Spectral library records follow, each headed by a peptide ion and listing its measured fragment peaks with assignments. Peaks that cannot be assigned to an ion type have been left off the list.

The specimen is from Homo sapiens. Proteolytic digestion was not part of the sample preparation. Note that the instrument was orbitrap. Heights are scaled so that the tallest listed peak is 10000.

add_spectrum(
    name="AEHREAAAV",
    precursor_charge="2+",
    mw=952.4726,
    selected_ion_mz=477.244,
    peak_mz=[72.0819, 102.0557, 110.0720, 143.0824, 173.0927, 189.1240, 201.0872, 338.6621, 468.2426, 494.2444, 616.3412, 623.2891, 694.3268, 737.3699, 747.3461, 753.4059, 765.3669, 808.4060, 818.3877, 836.4027, 882.4414],
    y=[2463, 405, 833, 414, 982, 1577, 591, 296, 121, 1116, 504, 1179, 6104, 2979, 505, 2935, 10000, 1497, 378, 4543, 102],
    label=["V immonium", "E immonium", "H immonium", "int. AA", "a2", "y2", "b2", "b6-H2O(2+)", "p-H2O(2+)", "b4", "y6", "b5", "b6", "a7", "b7-H2O", "y7", "b7", "a8", "b8-H2O", "b8", "y8"]
)
Reliability: high

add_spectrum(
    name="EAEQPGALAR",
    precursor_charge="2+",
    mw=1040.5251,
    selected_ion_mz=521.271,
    peak_mz=[84.0453, 86.0970, 101.0715, 102.0554, 173.0924, 175.1190, 183.0766, 201.0869, 246.1551, 312.1194, 329.1460, 330.1302, 359.2405, 487.2995, 584.3532, 695.3828, 712.4100],
    y=[659, 4060, 652, 1100, 1409, 964, 1542, 4721, 440, 1007, 539, 249, 451, 680, 10000, 410, 870],
    label=["E-H2O immonium", "L/I immonium", "Q immonium", "a1", "a2", "y1", "b2-H2O", "b2", "y2", "b3-H2O", "int. AEQ", "b3", "y3", "y5", "y6", "y7-NH3", "y7"]
)
Reliability: high

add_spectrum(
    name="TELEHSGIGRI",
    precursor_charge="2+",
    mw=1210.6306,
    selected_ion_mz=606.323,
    peak_mz=[86.0975, 102.0556, 110.0720, 203.1027, 215.1398, 231.0979, 243.1341, 267.1083, 344.1812, 345.2242, 361.2083, 425.7291, 482.2691, 515.3314, 540.7732, 602.3619, 721.4043, 739.4210, 868.4620, 981.5568, 1211.6372],
    y=[1896, 210, 1454, 900, 245, 2634, 439, 130, 434, 449, 275, 472, 161, 831, 150, 2406, 193, 4255, 2267, 2976, 10000],
    label=["L/I immonium", "E immonium", "H immonium", "a2", "int. EL-CO", "b2", "int. EL", "int. EH", "b3", "y3", "y7-H2O(2+)", "y8-H2O(2+)", "y9-H2O(2+)", "y5", "b10(2+)", "y6", "y7-H2O", "y7", "y8", "y9", "p"]
)
Reliability: high